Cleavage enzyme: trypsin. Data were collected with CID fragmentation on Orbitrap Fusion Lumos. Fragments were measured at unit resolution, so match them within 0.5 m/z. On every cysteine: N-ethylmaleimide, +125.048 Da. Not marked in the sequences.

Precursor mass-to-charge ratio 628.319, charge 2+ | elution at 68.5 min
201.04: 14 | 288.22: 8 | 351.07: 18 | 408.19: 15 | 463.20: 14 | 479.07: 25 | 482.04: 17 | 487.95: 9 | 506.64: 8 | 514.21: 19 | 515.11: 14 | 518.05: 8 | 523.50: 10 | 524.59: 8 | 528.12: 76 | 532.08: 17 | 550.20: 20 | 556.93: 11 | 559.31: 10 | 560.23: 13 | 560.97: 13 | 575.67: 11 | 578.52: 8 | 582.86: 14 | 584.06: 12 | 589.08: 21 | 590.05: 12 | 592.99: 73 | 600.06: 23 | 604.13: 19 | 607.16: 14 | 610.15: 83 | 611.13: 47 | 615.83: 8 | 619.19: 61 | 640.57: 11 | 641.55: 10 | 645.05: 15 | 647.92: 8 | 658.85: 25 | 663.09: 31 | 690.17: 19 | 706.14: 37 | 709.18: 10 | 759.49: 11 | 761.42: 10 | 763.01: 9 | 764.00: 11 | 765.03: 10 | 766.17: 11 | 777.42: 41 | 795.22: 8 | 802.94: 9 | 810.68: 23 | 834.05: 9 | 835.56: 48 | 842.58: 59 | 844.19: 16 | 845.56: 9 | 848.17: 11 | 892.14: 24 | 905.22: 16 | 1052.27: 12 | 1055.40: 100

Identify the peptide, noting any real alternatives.
SIYDAINAGFGK (0.99)

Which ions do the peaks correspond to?
  201.04 b2
  351.07 y3
  408.19 y4
  479.07 b4 or y5
  528.12 y10 2+
  532.08 b5-H2O
  550.20 b5
  592.99 y6
  619.19 precursor-H2O 2+
  663.09 b6
  706.14 y7
  777.42 y8
  848.17 b8
  892.14 y9
  905.22 b9
  1052.27 b10
  1055.40 y10